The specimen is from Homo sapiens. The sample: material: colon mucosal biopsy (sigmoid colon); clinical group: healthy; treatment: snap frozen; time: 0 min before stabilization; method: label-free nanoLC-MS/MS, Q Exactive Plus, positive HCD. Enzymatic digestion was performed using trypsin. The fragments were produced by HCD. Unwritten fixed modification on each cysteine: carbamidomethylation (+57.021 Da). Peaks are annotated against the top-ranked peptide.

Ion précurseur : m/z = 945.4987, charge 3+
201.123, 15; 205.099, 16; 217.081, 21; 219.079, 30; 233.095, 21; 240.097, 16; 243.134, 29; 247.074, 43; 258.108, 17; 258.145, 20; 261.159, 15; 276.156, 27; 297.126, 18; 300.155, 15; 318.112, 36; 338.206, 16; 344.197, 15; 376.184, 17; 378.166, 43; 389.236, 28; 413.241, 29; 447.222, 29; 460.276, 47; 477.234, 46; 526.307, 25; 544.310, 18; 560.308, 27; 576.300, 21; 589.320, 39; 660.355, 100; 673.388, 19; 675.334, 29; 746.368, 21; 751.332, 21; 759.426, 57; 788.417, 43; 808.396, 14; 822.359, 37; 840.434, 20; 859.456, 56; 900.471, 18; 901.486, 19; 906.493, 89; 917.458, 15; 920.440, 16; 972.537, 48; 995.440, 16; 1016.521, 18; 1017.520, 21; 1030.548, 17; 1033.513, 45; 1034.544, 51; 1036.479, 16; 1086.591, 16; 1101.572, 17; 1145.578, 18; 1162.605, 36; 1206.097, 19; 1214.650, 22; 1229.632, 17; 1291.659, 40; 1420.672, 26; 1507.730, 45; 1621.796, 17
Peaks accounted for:
y6: 660.355
y8: 906.493
y7: 759.426
b8: 859.456
y9: 1034.544
b9: 972.537
y4: 460.276
y13: 1507.730
b7: 788.417
y11: 1291.659
y5: 589.320
y10: 1162.605
int. FLDA: 447.222
b4: 413.241
int. LE: 243.134
y3: 389.236
b5: 560.308
y2: 276.156
y12: 1420.672
b11: 1214.650
y9-NH3: 1017.520
int. SE: 217.081
y2-H2O: 258.145
b6: 673.388
y9-H2O: 1016.521
y10-NH3: 1145.578
int. LDF: 376.184
int. EQ: 258.108
int. EQ-H2O: 240.097
int. LS: 201.123
int. LDA: 300.155
int. FL: 261.159
Putative peptide: AILDFLDALLELSEEQQFVAEALEK
ID confidence: confident, 99%
Chemical formula: C129H204N28O43; Precursor mass error: +3.7 ppm; Explained intensity: 59%; Bond coverage: 19 of 24; From protein: Gasdermin-B (GSDMB, Q8TAX9); Neutral mass: 2833.474 Da; Stretches of unproven order: A1-D4, L10-E11, E24-K25